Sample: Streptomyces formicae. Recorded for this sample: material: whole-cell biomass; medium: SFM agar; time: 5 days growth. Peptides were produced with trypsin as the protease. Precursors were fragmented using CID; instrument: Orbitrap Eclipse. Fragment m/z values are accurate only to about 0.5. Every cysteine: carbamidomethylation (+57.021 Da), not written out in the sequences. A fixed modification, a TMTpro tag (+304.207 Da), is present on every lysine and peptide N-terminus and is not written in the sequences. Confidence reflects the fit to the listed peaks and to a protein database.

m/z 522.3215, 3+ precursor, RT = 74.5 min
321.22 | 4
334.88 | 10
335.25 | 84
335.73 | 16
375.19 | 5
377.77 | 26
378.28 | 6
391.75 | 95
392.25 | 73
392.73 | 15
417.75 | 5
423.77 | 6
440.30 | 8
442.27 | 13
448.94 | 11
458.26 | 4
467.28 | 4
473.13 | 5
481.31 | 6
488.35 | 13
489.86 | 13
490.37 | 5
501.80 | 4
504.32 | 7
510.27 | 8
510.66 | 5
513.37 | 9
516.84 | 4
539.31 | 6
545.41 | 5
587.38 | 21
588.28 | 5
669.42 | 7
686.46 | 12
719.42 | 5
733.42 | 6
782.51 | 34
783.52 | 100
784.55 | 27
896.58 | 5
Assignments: y3 +AER 375.19 | y4 +I 488.35 | y5 +V 587.38 | y6 +V 686.46 | y7 +P 783.52 | y7^2 392.25 | y8 +L 896.58 | y8^2 448.94 | b1 +H 442.27 | b3 +LN 669.42 | b3^2 335.25 | b4 +L 782.51 | b4^2 391.75 | b6^2 +PV 489.86 | b7^2 +V 539.31 | y6-H2O^2 334.88 | y5 M+1 588.28 | y7 M+1 784.55
Rank 1: HLNLPVVIAER
ID confidence: 99%
Mods: only the fixed ones | Chemical formula: C65[13C]7H122N18[15N]2O18 | Calculated monoisotopic mass: 1563.9422 Da | Precursor error: +0.3 ppm | Bond coverage: 7 of 10 | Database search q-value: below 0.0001 | Protein match: Terpene synthase (KY5_0684, A0A291Q279)